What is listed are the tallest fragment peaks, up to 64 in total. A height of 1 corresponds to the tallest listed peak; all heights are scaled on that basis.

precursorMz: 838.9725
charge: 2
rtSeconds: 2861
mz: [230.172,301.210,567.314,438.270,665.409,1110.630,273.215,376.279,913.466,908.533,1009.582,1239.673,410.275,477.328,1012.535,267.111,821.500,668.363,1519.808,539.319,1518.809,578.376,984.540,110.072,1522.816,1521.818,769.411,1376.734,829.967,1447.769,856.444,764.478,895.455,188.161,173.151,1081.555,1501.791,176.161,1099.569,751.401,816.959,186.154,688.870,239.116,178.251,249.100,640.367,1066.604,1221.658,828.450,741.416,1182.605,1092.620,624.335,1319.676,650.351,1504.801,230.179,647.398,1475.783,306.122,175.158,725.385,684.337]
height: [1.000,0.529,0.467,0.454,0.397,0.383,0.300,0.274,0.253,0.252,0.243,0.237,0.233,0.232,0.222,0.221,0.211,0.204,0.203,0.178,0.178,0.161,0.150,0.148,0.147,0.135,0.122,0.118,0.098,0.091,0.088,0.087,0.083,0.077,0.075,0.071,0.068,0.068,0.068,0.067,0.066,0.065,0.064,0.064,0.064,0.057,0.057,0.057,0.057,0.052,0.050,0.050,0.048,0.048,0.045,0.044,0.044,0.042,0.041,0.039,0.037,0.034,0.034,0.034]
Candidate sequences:
1. [TMT6plex]-AHETTSGVSTTK[TMT6plex] (99%)
Modified residues: a TMT 6/10/11-plex tag on the N-terminus and a TMT 6/10/11-plex tag on K12
Elemental formula: C65[13C]8H123N17[15N]2O25
Calculated monoisotopic mass: 1675.9147 Da
Bond coverage: 11 of 11
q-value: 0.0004
Protein: Putative cell wall binding repeat 2-containing protein (Dhaf_4483, B8FWI6)
Protein positions: 482-493
Precursor neutral mass: 1675.930 Da
Specificity: one end was not made by the enzyme
Fragment ions: whole tag = 230.172; b1 = 301.210; b3 = 567.314; b2 = 438.270; y4 = 665.409; y9 = 1110.630; a1 = 273.215; y1 = 376.279; b7 = 913.466; y7 = 908.533; y8 = 1009.582; y10 = 1239.673; a2 = 410.275; y2 = 477.328; b8 = 1012.535; int. HE = 267.111; y6 = 821.500; b4 = 668.363; a3 = 539.319; y3 = 578.376; a8 = 984.540; immonium H = 110.072; b5 = 769.411; y11 = 1376.734; prec-H2O^2+ = 829.967; b6 = 856.444; y5 = 764.478; b7-H2O = 895.455; b9-H2O = 1081.555; b9 = 1099.569; b5-H2O = 751.401; y11^2+ = 688.870; int. HE-CO = 239.116; int. HE-H2O = 249.100; a4 = 640.367; y10-H2O = 1221.658; a6 = 828.450; a5 = 741.416; b10-H2O = 1182.605; y9-H2O = 1092.620; b4-H2O = 650.351; y4-H2O = 647.398

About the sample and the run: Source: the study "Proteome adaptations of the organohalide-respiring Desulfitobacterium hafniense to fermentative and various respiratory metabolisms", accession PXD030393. The sample under study is from Desulfitobacterium hafniense DCB-2. Recorded for this sample: strain: DCB-2; material: cells; extract: OFF-Gel peptide fraction; fraction: 09. Peptides were generated by digestion with trypsin. The instrument was Orbitrap Fusion Lumos, and the fragmentation method was HCD.